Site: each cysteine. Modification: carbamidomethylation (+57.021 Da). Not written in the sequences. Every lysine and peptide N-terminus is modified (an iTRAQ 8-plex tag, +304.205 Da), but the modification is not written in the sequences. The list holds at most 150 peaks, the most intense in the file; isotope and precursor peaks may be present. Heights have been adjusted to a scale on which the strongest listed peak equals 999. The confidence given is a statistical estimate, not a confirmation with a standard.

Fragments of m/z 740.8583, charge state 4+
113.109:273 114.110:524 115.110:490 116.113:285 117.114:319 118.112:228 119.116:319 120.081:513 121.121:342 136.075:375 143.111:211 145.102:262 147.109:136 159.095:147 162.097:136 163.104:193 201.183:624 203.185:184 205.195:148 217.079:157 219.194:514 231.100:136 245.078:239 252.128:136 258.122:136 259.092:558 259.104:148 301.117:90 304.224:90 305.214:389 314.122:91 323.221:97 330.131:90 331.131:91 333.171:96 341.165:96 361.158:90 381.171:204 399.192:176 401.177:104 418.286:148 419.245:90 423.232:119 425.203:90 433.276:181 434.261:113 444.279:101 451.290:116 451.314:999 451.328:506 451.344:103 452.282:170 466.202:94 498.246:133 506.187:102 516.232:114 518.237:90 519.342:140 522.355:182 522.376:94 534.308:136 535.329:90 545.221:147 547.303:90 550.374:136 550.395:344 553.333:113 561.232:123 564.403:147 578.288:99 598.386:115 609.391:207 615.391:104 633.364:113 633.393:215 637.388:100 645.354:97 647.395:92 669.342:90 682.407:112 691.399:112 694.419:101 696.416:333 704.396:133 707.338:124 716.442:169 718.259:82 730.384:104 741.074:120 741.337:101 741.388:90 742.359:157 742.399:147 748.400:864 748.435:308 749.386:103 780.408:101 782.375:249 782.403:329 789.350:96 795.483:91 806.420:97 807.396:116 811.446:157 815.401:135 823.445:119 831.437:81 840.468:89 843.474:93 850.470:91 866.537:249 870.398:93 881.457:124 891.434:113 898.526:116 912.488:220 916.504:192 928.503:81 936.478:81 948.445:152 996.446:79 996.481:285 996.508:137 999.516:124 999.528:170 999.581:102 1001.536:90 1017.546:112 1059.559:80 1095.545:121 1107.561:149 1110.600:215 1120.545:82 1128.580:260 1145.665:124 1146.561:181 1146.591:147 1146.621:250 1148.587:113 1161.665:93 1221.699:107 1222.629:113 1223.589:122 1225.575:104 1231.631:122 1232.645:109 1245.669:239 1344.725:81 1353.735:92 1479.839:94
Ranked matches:
  FTNDVDVDEEGNVYFTDSSAK	firm, 99%
Modified residues: only the fixed ones
Chemical formula: C115[13C]14H194N30[15N]2O47
Monoisotopic mass: 2959.4185 Da
Bond coverage: 14 of 20
Stretches of unproven order: N3-D4, D8-V13
Assigned peaks:
- reporter, 113.109
- reporter, 114.110
- reporter, 115.110
- reporter, 116.113
- reporter, 117.114
- reporter, 118.112
- reporter, 119.116
- reporter, 121.121
- imm. Y, 136.075
- intact tag, 305.214
- y1, 451.314
- b1, 452.282
- y2, 522.355
- b2, 553.333
- y3, 609.391
- y4, 696.416
- b4, 782.403
- y5, 811.446
- b5, 881.457
- y6, 912.488
- b6, 996.481
- y7, 1059.559
- b7, 1095.545
- y8, 1222.629

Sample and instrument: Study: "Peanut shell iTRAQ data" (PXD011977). Taxon: Arachis hypogaea. Conditions of this sample: run type: fraction series; material: shell; extract: high-pH reversed-phase peptide fraction; itraq channels: mixed treatment conditions. The sample was digested using trypsin. Instrument = TripleTOF 5600.